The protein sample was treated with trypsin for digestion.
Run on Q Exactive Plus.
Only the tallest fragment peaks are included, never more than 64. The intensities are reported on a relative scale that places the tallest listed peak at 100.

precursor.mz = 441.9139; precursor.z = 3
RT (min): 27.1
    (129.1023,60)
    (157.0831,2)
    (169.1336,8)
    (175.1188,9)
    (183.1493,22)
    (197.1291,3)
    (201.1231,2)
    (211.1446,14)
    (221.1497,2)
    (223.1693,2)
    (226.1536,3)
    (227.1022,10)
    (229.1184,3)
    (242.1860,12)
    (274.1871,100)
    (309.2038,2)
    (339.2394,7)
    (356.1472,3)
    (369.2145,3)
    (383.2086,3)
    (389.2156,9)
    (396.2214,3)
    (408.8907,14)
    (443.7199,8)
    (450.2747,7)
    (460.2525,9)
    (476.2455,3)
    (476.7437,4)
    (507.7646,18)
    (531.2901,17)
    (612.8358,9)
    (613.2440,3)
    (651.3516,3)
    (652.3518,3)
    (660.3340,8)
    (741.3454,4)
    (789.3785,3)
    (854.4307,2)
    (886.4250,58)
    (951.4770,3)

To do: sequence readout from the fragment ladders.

Neutral precursor mass: 1322.720 Da, from m/z 441.9139 at charge 3+.

y ions in order from the C-terminus, measured from water plus a proton (19.018):
y1 175.1188: +156.1010 = R
y2 274.1871: +99.0683 = V
y3 389.2156: +115.0285 = D
y4 460.2525: +71.0369 = A
y5 531.2901: +71.0376 = A
y6 660.3340: +129.0439 = E
y7 789.3785: +129.0445 = E
y8 886.4250: +97.0465 = P
Last y -> MH+ (whole peptide): 437.30 = a gap that this step does not resolve

The steps fix [gap 437.30]PEEAADVR, where a mass stands for residues that they leave open.

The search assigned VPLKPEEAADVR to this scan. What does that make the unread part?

VPLK weighs 437.300, for the gap of 437.30.
The whole peptide comes to 1322.719 Da, against 1322.720 measured.

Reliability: secure
Assigned peaks: y(2) (274.1871), y(8) (886.4250), y(9)^2+ (507.7646), y(5) (531.2901), b(4)-NH3^2+ (211.1446), y(11)^3+ (408.8907), internal LK (242.1860), internal PE (227.1022), y(3) (389.2156), y(4) (460.2525), y(1) (175.1188), y(11)^2+ (612.8358), a(2) (169.1336), y(6) (660.3340), y(8)^2+ (443.7199), internal PLK (339.2394), internal PEEAAD (613.2440), b(2) (197.1291), internal PEE (356.1472), y(7) (789.3785), internal KP (226.1536)